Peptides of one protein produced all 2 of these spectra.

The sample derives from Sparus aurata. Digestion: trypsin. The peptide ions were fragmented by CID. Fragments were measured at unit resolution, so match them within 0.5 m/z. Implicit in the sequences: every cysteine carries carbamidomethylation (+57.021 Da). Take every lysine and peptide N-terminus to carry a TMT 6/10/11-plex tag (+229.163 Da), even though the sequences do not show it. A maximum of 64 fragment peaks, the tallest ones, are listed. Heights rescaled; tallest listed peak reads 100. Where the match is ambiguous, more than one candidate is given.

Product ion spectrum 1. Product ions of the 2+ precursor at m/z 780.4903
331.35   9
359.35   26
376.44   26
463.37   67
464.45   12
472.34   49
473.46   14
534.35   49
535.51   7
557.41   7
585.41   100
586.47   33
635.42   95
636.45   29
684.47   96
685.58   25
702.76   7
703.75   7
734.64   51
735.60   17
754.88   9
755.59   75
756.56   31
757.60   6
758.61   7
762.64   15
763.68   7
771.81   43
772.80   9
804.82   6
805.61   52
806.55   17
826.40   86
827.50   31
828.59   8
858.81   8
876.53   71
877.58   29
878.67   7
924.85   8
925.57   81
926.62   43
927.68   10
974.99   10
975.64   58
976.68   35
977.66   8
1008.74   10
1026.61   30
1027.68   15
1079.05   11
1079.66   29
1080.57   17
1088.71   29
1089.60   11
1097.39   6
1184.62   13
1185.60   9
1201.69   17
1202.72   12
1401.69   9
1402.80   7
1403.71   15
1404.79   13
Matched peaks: y1 376.44, y2 463.37, y3 534.35, y4 635.42, y5 734.64, y6 805.61, y7 876.53, y8 975.64, y9 1088.71, y10 1201.69, b2 472.34, b3 585.41, b4 684.47, b5 755.59, b7 925.57, b8 1026.61, b10 1184.62, b8-H2O 1008.74, b9-H2O 1079.66, a1 331.35, a3 557.41, b1 or y1-NH3 359.35, prec-H2O++ 771.81, y2 13C 464.45, b2 13C 473.46, y3 13C 535.51, b3 13C 586.47, y4 13C 636.45, b4 13C 685.58, y5 13C 735.60, b5 13C 756.56, y6 13C 806.55, y7 13C 877.58, b7 13C 926.62, y8 13C 976.68, b8 13C 1027.68, b9-H2O 13C 1080.57, y9 13C 1089.60, b10 13C 1185.60, y10 13C 1202.72
Best hit: ELIVAAVTASK
Probability: 0.99
Other possibilities: n/a

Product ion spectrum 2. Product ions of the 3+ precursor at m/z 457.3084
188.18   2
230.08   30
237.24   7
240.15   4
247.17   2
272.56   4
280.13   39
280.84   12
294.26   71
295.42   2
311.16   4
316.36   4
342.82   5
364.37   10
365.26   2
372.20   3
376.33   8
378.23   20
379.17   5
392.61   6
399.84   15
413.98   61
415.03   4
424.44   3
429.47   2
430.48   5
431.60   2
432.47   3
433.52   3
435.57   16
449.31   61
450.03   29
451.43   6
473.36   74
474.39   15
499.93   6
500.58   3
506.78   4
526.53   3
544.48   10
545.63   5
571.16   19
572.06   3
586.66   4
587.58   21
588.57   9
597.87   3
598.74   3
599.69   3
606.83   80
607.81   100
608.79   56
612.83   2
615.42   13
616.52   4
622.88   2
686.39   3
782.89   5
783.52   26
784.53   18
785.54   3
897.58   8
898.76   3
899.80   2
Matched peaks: y1 376.33, y2 473.36, y2++ 237.24, y3 544.48, y4 615.42, y5 686.39, y6 783.52, b1 587.58, b1++ 294.26, b3++ 378.23, b4++ 413.98, b5 897.58, b5++ 449.31, y2 13C 474.39, b1 13C 588.57, y4 13C 616.52, b5 13C 898.76
Best hit: KPAAAPK
Probability: 0.99
Other possibilities: n/a

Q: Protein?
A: Histone H1 (A0A671VCQ7).

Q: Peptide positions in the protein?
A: ELIVAAVTASK (34-44), KPAAAPK (131-137).

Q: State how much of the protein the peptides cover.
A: Of 191 residues, they cover 18 (9%).